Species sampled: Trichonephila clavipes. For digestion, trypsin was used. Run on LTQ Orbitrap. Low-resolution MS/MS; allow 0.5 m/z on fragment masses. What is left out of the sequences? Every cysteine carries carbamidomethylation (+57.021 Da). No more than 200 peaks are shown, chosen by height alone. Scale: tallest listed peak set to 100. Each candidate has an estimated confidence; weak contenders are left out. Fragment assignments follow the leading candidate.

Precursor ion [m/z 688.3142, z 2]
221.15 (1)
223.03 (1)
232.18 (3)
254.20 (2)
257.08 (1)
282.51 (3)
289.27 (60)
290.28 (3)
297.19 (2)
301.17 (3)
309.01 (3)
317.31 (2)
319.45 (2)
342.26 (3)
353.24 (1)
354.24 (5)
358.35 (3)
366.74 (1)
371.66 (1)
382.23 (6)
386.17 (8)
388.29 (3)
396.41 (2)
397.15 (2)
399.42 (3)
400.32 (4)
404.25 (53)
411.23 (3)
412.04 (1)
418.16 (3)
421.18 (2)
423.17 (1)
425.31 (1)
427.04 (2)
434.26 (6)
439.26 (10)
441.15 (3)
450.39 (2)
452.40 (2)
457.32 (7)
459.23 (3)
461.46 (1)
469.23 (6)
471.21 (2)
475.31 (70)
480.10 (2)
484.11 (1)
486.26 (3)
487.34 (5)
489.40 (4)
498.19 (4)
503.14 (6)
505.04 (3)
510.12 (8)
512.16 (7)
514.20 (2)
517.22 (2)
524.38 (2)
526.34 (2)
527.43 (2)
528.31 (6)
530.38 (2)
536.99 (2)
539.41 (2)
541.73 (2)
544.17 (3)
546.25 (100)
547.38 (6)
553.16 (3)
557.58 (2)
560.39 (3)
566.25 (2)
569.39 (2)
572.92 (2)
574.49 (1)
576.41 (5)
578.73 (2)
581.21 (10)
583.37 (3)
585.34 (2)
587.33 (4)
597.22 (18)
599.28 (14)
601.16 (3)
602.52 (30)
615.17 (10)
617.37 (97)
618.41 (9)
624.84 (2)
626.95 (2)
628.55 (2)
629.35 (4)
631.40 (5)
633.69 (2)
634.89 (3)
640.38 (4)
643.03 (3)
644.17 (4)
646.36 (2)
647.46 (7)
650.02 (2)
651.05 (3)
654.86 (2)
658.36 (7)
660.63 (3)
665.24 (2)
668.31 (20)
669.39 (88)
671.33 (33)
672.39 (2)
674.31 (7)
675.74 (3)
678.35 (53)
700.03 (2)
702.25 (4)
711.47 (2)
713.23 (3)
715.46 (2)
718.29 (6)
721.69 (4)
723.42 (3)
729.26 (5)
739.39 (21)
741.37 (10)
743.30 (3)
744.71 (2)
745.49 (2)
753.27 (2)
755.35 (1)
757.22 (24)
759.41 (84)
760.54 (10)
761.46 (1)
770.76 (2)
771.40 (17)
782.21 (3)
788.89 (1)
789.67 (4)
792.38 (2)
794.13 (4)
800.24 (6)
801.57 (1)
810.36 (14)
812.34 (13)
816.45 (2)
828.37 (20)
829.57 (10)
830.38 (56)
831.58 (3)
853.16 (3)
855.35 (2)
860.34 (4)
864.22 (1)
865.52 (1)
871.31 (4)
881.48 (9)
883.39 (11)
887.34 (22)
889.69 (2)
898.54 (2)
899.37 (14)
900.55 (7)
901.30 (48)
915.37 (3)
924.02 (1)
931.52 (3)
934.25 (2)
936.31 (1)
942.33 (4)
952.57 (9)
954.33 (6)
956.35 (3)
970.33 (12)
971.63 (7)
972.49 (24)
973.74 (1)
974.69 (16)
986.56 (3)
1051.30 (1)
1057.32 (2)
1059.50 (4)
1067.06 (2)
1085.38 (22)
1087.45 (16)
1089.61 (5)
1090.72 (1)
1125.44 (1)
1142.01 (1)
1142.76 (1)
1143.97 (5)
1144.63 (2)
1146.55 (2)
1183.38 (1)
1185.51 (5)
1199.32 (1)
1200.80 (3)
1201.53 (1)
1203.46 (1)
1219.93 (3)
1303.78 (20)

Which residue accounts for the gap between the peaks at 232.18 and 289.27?
A residue mass of 57.02, that of glycine (G), matches the observed gap of 57.09.

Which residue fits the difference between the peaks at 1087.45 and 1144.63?
Peak-to-peak difference 57.18; matches glycine (G), residue mass 57.02.

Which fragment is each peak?
232.18 y2; 289.27 y3; 386.17 b5-H2O or y4-H2O; 404.25 y4 or b5; 475.31 y5 or b6; 546.25 y6 or b7; 599.28 b8-H2O or y7-H2O; 617.37 y7 or b8; 741.37 b10-H2O or y9-H2O; 759.41 y9; 760.54 y9 13C; 812.34 b11-H2O or y10-H2O; 830.38 y10 or b11; 883.39 b12-H2O or y11-H2O; 901.30 y11 or b12; 972.49 y12 or b13; 1087.45 b14; 1144.63 b15

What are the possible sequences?
1. GGDSSAAAAAAAADGGR: 99%

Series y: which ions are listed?
y2, y3 and y9.

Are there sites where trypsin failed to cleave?
Zero missed sites.

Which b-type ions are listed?
b14 and b15.